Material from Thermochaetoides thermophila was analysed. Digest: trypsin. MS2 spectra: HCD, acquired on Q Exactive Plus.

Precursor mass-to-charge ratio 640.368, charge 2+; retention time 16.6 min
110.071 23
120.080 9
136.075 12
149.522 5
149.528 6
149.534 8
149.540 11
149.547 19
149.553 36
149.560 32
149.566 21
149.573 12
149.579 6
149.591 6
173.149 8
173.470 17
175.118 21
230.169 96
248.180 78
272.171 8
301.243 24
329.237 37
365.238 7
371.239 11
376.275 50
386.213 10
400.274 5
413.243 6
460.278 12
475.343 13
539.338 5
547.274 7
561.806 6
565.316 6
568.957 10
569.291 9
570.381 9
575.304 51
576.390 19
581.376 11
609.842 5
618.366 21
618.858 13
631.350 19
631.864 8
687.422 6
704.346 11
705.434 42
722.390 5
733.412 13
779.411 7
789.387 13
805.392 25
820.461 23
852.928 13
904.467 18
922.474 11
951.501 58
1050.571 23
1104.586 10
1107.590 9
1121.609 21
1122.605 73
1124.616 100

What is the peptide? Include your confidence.
* [+229.1629]-VMDETVK[+229.1629] (99%)

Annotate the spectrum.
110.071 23 n/a
120.080 9 n/a
136.075 12 n/a
149.522 5 n/a
149.528 6 n/a
149.534 8 n/a
149.540 11 n/a
149.547 19 n/a
149.553 36 n/a
149.560 32 n/a
149.566 21 n/a
149.573 12 n/a
149.579 6 n/a
149.591 6 n/a
173.149 8 n/a
173.470 17 n/a
175.118 21 n/a
230.169 96 cleaved tag
248.180 78 n/a
272.171 8 n/a
301.243 24 a1
329.237 37 b1
365.238 7 n/a
371.239 11 n/a
376.275 50 y1
386.213 10 n/a
400.274 5 n/a
413.243 6 n/a
460.278 12 b2
475.343 13 y2
539.338 5 n/a
547.274 7 n/a
561.806 6 n/a
565.316 6 n/a
568.957 10 n/a
569.291 9 n/a
570.381 9 n/a
575.304 51 b3
576.390 19 y3
581.376 11 n/a
609.842 5 n/a
618.366 21 n/a
618.858 13 n/a
631.350 19 n/a
631.864 8 n/a
687.422 6 y4-H2O
704.346 11 b4
705.434 42 y4
722.390 5 n/a
733.412 13 n/a
779.411 7 n/a
789.387 13 n/a
805.392 25 b5
820.461 23 y5
852.928 13 n/a
904.467 18 b6
922.474 11 n/a
951.501 58 y6
1050.571 23 n/a
1104.586 10 n/a
1107.590 9 n/a
1121.609 21 n/a
1122.605 73 n/a
1124.616 100 n/a

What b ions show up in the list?
b1, b2, b3, b4, b5 and b6.

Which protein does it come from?
Putative TATA binding protein interacting protein (CTHT_0027780, G0S784, Chaetomium thermophilum), residues 1165 to 1171.